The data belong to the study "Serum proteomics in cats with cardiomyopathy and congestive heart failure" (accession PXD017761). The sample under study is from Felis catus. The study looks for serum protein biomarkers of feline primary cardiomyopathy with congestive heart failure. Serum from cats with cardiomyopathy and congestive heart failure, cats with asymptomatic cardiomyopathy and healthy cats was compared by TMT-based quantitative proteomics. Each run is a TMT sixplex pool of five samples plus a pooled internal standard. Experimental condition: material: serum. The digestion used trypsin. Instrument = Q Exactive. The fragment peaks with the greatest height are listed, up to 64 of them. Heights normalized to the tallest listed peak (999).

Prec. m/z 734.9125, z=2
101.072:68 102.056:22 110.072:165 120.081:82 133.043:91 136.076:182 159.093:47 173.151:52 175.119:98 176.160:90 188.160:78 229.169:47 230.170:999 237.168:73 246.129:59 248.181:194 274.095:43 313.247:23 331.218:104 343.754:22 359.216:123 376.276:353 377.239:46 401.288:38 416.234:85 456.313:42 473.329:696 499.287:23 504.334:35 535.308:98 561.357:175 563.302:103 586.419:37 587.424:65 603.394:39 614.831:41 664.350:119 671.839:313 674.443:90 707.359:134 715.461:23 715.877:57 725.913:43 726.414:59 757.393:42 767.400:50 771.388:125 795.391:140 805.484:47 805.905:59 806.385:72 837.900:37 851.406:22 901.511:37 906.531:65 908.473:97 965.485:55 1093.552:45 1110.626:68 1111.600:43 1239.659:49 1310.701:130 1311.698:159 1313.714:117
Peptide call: (+229.16)-EGFTMIGQK(+229.16)
Conf.: fairly high, 90%
Other possibilities: none in contention
Molecular formula: C60[13C]8H111N13[15N]2O18S; Theoretical neutral mass: 1467.8161 Da; Backbone bonds with an ion: 8 of 8; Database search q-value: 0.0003; Taxon: Felis catus; Precursor neutral mass: 1467.810 Da
Peak identities:
- intact tag, 230.170
- y1, 376.276
- y3, 561.357
- b5, 795.391
- b1, 359.216
- b4, 664.350
- a1, 331.218
- b3, 563.302
- a3, 535.308
- b6, 908.473
- y4, 674.443
- b2, 416.234
- Imm-F, 120.081
- Imm-Q, 101.072
- y8, 1110.626
- y6, 906.531
- prec-NH3++, 726.414
- b7, 965.485
- a5, 767.400
- y5, 805.484
- b8, 1093.552
- prec-H2O++, 725.913
- y2, 504.334
- Imm-E, 102.056